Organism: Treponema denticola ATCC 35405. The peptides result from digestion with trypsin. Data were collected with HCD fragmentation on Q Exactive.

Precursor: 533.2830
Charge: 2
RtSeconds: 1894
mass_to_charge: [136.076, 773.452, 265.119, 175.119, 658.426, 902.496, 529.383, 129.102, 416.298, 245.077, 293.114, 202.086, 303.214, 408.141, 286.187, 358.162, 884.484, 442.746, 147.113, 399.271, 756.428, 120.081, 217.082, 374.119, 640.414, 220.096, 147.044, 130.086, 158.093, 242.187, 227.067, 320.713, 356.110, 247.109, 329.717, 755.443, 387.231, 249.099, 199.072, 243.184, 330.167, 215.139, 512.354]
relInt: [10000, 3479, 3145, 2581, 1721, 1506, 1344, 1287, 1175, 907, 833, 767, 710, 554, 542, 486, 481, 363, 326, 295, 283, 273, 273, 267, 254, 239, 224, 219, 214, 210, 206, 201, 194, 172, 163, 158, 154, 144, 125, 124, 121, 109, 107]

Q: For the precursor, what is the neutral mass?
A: Mass (neutral) 1064.551 Da, computed as (m/z − 1.00728) × 2.

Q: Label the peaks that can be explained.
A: 136.076 is Y immonium | 158.093 is y_1-NH3 | 175.119 is y_1 | 217.082 is ED-CO internal | 227.067 is ED-H2O internal | 242.187 is IK internal | 245.077 is ED internal | 265.119 is a_2 | 286.187 is y_2-NH3 | 293.114 is b_2 | 303.214 is y_2 | 320.713 is y_5-H2O++ | 329.717 is y_5++ | 356.110 is EDE-H2O internal | 358.162 is DEI internal | 374.119 is EDE internal | 387.231 is y_6++ | 399.271 is y_3-NH3 | 408.141 is b_3 | 416.298 is y_3 | 442.746 is y_7-H2O++ | 512.354 is y_4-NH3 | 529.383 is y_4 | 640.414 is y_5-H2O | 658.426 is y_5 | 755.443 is y_6-H2O | 756.428 is y_6-NH3 | 773.452 is y_6 | 884.484 is y_7-H2O | 902.496 is y_7

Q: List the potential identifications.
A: {"YEDEIIKR": "99%"}

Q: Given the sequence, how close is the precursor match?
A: The mass error is +1.1 ppm, as the calculated m/z is 533.2824.